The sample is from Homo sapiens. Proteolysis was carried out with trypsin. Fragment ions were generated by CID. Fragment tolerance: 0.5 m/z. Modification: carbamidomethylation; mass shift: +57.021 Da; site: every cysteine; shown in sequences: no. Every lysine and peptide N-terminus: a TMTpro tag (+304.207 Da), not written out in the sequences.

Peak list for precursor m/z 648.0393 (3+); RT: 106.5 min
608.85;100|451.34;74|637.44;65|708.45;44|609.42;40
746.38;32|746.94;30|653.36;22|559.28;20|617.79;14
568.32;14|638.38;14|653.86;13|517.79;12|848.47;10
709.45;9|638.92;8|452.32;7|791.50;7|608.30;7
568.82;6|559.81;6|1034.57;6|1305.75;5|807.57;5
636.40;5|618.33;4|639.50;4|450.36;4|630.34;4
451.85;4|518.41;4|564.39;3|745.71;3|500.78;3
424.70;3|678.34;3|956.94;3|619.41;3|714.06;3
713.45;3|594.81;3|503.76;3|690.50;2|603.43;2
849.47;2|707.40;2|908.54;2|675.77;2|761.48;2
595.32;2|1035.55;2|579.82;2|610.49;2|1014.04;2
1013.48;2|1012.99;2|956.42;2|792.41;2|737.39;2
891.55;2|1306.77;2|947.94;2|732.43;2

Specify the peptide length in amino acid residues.
The peptide has 13 residues.

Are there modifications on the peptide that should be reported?
No, nothing to report.

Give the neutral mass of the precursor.
It comes to 1941.096 Da, via (m/z − 1.00728) × 3.

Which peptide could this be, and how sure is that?
GSGTALGWTVAWK
ID confidence: 99%

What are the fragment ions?
ion	m/z
y1	451.34
y2	637.44
y3	708.45
y4	807.57
y5	908.54
b5	678.34
b6	791.50
b7	848.47
b8	1034.57
b8^2+	517.79
b9^2+	568.32
b10^2+	617.79
b11	1305.75
b11^2+	653.36
b12^2+	746.38
y3-18	690.50
b9-18^2+	559.28
b10-18^2+	608.85
y2 isotope	638.38
y3 isotope	709.45
b6 isotope	792.41
b7 isotope	849.47
b8 isotope	1035.55
b11 isotope	1306.77

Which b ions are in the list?
b5, b6, b7, b8, b9, b10, b11 and b12.

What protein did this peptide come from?
Streptavidin (P22629, Streptomyces avidinii), residues 92 to 104.

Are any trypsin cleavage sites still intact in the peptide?
No.

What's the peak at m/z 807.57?
The peak at m/z 807.57 belongs to y4, i.e. the last 4 residues (VAWK), charge 1+.